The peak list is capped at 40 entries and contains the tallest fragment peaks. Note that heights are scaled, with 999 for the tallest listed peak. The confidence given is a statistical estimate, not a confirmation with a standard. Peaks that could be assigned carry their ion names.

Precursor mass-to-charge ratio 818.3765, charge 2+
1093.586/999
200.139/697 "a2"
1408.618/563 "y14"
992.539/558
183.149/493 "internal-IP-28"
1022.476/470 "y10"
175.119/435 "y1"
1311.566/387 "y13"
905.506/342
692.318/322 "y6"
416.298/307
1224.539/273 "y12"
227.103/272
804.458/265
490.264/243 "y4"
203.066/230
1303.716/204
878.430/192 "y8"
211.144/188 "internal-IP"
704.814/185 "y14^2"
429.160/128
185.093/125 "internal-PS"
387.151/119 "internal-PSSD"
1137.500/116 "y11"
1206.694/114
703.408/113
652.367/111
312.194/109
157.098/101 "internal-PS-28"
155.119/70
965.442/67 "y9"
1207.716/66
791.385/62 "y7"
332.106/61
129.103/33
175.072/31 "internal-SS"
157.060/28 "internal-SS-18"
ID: NIPSSDGSSVSDTVDR 99%
Molecular formula: C64H106N20O30; Theoretical neutral mass: 1634.7384 Da; Error: +0.0 ppm; Intensity explained: 56%; Bond coverage: 11 of 15
Probable second peptide in the scan: SDEPITSTTTADKLR (2+, m/z 817.92): b2 203.066, b3 332.106, y3 416.298, b4 429.160, y6 703.408, y7 804.458, y8 905.506, y9 992.539, y10 1093.586, y12 1303.716

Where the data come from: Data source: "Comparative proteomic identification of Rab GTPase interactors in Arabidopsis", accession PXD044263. The biological source of the sample is Arabidopsis thaliana. Conditions of this sample: strain: Col-0; material: roots; treatment: naphthyl acetic acid; dose: 5 µM; time: 3 days after treatment (17 days growth); medium: 0.3x Murashige and Skoog, 1% sucrose, liquid; extract: anti-GFP co-immunoprecipitation of crosslinked microsomes. The protein sample was treated with trypsin for digestion. Spectrometer: Q Exactive.